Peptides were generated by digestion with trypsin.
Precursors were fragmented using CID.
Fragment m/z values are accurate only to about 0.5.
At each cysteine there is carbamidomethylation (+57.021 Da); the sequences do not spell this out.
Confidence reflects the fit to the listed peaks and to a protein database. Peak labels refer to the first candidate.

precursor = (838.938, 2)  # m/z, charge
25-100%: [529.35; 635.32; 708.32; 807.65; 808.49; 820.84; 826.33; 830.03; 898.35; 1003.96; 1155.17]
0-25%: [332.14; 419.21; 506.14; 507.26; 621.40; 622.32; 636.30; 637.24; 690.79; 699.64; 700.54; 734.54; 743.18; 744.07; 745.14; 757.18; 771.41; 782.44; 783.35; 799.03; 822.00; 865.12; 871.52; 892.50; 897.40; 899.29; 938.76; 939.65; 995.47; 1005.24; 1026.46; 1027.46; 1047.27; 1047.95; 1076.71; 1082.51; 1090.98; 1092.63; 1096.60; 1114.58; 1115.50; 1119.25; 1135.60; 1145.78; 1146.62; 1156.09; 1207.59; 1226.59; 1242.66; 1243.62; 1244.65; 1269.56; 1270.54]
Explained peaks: 621.40 = y(7) | 734.54 = y(8) +I | 892.50 = y(10) +GT | 1092.63 = y(12) +SL | 1207.59 = y(13) +D | 830.03 = precursor-18^2
Peptide call: QELVDSLGTIASSGTAK, probability 90%
Elemental formula: C70H121N19O28
Theoretical neutral mass: 1675.8628 Da
Explained intensity: 9%
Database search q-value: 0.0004